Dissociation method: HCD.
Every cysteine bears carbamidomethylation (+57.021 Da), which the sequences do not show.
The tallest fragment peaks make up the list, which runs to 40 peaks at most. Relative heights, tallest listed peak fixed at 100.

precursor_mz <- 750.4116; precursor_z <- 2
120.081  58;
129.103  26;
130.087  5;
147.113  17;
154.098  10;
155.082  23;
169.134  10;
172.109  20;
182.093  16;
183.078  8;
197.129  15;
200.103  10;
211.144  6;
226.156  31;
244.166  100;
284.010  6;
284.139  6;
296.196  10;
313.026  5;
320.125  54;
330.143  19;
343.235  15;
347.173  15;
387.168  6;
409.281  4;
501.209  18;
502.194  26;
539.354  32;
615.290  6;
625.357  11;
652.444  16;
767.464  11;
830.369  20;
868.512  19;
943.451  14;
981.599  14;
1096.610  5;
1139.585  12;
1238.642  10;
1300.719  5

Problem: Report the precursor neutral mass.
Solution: 1498.809 Da, from (m/z − 1.00728) × 2.

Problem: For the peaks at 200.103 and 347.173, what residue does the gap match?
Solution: The distance between the peaks is 147.070, which fits the residue mass of phenylalanine (F), 147.068.

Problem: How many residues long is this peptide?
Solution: 14 residues in total.

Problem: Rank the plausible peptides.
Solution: QAFGDLTDLPVVPK
Estimated probability: 99%

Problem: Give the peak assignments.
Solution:
244.166  y2
120.081  imm F
320.125  FGD internal
539.354  y5
226.156  y2-H2O
129.103  y1-H2O
502.194  b5-NH3
830.369  b8-H2O
172.109  a2
330.143  b3-NH3
868.512  y8
501.209  b5-H2O
147.113  y1
652.444  y6
182.093  b2-H2O
197.129  PV internal
343.235  y3
347.173  b3
943.451  b9-H2O
981.599  y9
1139.585  b11-H2O
767.464  y7
296.196  PVV internal
200.103  b2
169.134  PV-CO internal
1238.642  b12-H2O
183.078  b2-NH3
387.168  b4-NH3
211.144  LP internal
130.087  y1-NH3
1300.719  y12
1096.610  y10
409.281  LPVV internal

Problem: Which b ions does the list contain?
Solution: b2 and b3.

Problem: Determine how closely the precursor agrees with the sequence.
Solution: Against the calculated m/z of 750.4088, the error is +3.7 ppm.

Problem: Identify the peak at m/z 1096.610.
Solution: At m/z 1096.610 the ion is y10, which denotes the last 10 residues (DLTDLPVVPK), charge 1+.